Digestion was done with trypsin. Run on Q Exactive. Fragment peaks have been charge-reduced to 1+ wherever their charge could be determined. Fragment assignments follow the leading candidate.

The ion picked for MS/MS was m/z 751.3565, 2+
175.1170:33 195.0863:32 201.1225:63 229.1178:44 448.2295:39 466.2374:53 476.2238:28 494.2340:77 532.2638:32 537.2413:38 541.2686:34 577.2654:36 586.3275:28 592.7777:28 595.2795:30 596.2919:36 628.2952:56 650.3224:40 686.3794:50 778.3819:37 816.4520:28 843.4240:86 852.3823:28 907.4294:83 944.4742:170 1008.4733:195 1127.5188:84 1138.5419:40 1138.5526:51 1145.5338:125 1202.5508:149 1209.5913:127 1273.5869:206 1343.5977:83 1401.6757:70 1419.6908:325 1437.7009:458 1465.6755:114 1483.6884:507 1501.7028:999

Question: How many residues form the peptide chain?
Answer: Residue count: 13.

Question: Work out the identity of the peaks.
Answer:
- y1 +R, 175.12
- y4 +QM(+15.99)S, 537.24
- y5 +L, 650.32
- y6 +Q, 778.38
- y7 +E, 907.43
- y8 +T, 1008.47
- y9 +H, 1145.53
- y10 +G, 1202.55
- y11 +A, 1273.59
- b2 +EV, 229.12
- b5 +AGH, 494.23
- b6 +T, 595.28
- b8 +EQ, 852.38
- y5-CH4SO, 586.33
- y7-CH4SO, 843.42
- y8-CH4SO, 944.47
- y9-H2O, 1127.52
- y10-CH4SO, 1138.55
- y10-H2O 2+, 592.78
- y11-CH4SO, 1209.59
- y11-H2O 2+, 628.30
- b5-H2O, 476.22
- b6-H2O, 577.27
- a2, 201.12
- a5, 466.24
- precursor, 1501.70

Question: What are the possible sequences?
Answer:
1. EVAGHTEQLQM(+15.99)SR (prob. 99%)

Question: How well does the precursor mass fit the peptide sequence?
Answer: Calculated m/z: 751.3568; error: -0.4 ppm.

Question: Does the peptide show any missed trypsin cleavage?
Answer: No missed sites.

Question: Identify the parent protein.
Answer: Keratin, type I cytoskeletal 19 (KRT19, P08727), residues 281 to 293.